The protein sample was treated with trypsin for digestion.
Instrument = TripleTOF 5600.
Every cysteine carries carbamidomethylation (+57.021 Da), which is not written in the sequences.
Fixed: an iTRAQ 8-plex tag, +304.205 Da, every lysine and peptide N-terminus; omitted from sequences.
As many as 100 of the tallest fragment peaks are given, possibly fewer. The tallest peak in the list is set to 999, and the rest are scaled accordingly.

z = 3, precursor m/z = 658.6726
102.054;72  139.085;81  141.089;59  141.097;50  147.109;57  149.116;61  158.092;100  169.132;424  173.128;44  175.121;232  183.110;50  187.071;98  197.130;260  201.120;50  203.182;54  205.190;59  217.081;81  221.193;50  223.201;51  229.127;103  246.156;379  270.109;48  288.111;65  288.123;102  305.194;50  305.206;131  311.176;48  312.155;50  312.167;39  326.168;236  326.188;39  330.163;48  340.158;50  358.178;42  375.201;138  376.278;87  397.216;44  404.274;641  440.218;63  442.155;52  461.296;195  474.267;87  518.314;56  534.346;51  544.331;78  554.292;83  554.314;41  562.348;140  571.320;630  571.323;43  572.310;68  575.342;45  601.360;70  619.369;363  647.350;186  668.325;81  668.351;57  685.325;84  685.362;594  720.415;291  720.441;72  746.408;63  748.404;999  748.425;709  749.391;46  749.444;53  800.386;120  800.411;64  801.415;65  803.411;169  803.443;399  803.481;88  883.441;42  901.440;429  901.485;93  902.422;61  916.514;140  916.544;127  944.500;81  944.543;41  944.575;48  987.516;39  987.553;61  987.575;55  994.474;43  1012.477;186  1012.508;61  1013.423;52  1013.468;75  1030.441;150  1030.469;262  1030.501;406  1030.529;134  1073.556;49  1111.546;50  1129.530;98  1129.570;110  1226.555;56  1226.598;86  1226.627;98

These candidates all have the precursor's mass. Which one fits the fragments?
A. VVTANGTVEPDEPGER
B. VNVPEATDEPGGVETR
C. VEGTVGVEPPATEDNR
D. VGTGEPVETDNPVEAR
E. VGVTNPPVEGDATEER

The answer is D. The number of matched b and y ions is 2 for A, 3 for B, 2 for C, 17 for D and 3 for E.

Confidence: 0.99
Identified fragments: 102.054: imm. E | 158.092: y1-NH3 | 169.132: internal-PV-CO | 175.121: y1 | 187.071: internal-GE | 197.130: internal-PV | 217.081: internal-TD | 229.127: y2-NH3 | 246.156: y2 | 312.155: internal-VET-H2O | 326.168: internal-EPV | 330.163: internal-VET | 358.178: y3-NH3 | 375.201: y3 | 404.274: b1 | 461.296: b2 | 474.267: y4 | 534.346: a3 | 544.331: b3-H2O | 554.292: y5-NH3 | 562.348: b3 | 571.320: y5 | 601.360: b4-H2O | 619.369: b4 | 668.325: y6-NH3 | 685.362: y6 | 720.415: a5 | 748.404: b5 | 800.386: y7 | 883.441: y8-H2O | 901.440: y8 | 916.544: a7 | 944.543: b7 | 1012.477: y9-H2O | 1013.468: y9-NH3 | 1030.469: y9 | 1111.546: y10-H2O | 1129.530: y10 | 1226.598: y11